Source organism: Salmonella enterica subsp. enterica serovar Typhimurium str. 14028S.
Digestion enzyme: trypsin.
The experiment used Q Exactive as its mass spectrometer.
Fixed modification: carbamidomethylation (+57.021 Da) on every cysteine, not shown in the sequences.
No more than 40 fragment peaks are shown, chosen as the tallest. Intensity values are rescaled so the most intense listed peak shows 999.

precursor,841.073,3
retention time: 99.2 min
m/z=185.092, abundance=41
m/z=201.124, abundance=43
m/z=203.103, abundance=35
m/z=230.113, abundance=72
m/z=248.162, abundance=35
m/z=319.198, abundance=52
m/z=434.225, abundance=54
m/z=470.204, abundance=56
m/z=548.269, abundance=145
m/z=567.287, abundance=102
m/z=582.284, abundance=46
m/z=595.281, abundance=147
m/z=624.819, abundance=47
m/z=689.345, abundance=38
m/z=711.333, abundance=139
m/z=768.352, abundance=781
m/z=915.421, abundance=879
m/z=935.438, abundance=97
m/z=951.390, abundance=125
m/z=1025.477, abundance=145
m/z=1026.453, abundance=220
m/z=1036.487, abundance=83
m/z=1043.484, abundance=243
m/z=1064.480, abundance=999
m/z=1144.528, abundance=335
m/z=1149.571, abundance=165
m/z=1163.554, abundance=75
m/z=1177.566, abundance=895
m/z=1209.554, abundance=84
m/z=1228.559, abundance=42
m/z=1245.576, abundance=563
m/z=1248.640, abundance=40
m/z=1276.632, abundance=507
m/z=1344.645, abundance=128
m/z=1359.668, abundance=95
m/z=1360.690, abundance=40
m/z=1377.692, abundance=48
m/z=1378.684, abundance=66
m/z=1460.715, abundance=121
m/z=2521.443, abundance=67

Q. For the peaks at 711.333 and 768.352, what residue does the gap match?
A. The interval measures 57.019 and matches glycine (G), residue mass 57.021.

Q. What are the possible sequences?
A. ISQEHPGWEIVTTQFGYNDATK [99%]

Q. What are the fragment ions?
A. 1064.480 (b9), 1177.566 (b10), 915.421 (y8), 768.352 (y7), 1245.576 (y11), 1276.632 (b11), 1144.528 (y10), 1043.484 (y9), 1026.453 (y9-NH3), 1149.571 (a10), 595.281 (b5), 1025.477 (y9-H2O), 548.269 (y5), 711.333 (y6), 1344.645 (y12), 1460.715 (b13-H2O), 567.287 (a5), 935.438 (b8), 1359.668 (b12-H2O), 1036.487 (a9), 230.113 (internal-TQ), 1378.684 (b12 M+1), 470.204 (internal-PGWE), 434.225 (y4), 319.198 (y3), 1377.692 (b12), 201.124 (b2), 1228.559 (y11-NH3), 185.092 (internal-TT-H2O), 1248.640 (a11), 689.345 (b12²⁺), 203.103 (internal-TT), 248.162 (y2)

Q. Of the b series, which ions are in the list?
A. b2, b5, b8, b9, b10, b11 and b12.